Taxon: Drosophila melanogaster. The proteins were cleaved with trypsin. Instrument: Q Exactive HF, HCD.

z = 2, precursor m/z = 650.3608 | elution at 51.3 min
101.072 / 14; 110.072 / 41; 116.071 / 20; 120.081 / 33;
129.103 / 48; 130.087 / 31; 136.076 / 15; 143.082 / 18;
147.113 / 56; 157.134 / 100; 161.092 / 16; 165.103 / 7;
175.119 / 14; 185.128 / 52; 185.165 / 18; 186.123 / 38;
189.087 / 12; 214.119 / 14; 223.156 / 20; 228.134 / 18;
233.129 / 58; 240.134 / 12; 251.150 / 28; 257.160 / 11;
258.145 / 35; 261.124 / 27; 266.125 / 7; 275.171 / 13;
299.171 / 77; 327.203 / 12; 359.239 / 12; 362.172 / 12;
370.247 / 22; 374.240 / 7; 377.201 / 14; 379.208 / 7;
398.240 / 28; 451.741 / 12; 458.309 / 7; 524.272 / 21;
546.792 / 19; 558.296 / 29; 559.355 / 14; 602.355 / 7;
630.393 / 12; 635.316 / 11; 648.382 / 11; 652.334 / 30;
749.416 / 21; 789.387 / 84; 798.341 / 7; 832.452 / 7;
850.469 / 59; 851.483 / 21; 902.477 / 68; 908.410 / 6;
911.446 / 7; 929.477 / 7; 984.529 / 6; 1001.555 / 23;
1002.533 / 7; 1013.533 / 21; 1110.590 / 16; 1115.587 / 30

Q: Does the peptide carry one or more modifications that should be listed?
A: Nope.

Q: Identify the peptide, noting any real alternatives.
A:
  ALNVLHQFTEK, probability 0.90

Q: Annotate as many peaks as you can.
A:
101.07	Q immonium
110.07	H immonium
120.08	F immonium
129.10	y1-H2O
130.09	y1-NH3
147.11	y1
157.13	a2
185.13	b2
186.12	int. NV-CO
214.12	int. NV
223.16	int. LH-CO
228.13	int. LN
251.15	int. LH
258.15	y2-H2O
266.13	int. HQ
299.17	b3
327.20	int. LNV
370.25	a4
377.20	y3
379.21	int. LHQ
398.24	b4
451.74	y7 2+
524.27	y4
558.30	y9 2+
648.38	b6
652.33	y5
789.39	y6
902.48	y7
1115.59	y9

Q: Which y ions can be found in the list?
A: y1, y3, y4, y5, y6, y7 and y9.

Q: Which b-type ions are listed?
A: b2, b3, b4 and b6.

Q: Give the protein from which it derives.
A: Cytochrome P450 4d1 (Cyp4d1, P33269), residues 244 to 254.